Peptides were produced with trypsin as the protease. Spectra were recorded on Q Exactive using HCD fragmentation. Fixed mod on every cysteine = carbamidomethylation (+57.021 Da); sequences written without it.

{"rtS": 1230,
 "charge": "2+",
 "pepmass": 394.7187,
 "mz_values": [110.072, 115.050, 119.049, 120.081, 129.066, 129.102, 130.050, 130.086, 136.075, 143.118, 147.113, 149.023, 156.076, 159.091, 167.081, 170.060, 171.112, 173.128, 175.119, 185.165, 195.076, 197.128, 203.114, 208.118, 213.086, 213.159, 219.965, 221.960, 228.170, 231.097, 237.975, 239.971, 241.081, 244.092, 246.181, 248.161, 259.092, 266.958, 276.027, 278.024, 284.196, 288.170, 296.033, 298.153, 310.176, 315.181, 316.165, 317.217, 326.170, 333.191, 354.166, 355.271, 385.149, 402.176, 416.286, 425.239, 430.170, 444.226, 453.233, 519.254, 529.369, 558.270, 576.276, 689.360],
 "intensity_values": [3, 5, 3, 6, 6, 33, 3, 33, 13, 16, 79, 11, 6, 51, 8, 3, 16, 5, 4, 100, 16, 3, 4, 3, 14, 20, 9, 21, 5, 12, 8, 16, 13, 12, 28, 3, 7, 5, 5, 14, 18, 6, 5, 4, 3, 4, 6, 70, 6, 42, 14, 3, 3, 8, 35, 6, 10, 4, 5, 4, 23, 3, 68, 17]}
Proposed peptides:
1) VIGGEWK, confident, 99%
Calculated monoisotopic mass: 787.4228 Da | Intensity explained: 53% | Cleavages seen: 5 of 6 | Observed mass: 787.423 Da
What each peak is:
| m/z | ion |
|---|---|
| 115.05 | int GG |
| 129.10 | y1-H2O |
| 130.09 | y1-NH3 |
| 143.12 | int IG-CO |
| 147.11 | y1 |
| 159.09 | imm(W) |
| 171.11 | int IG |
| 185.17 | a2 |
| 213.16 | b2 |
| 244.09 | int GGE |
| 315.18 | y2-H2O |
| 316.17 | y2-NH3 |
| 333.19 | y2 |
| 430.17 | int GGEW |
| 444.23 | y3-H2O |
| 519.25 | y4 |
| 558.27 | y5-H2O |
| 576.28 | y5 |
| 689.36 | y6 |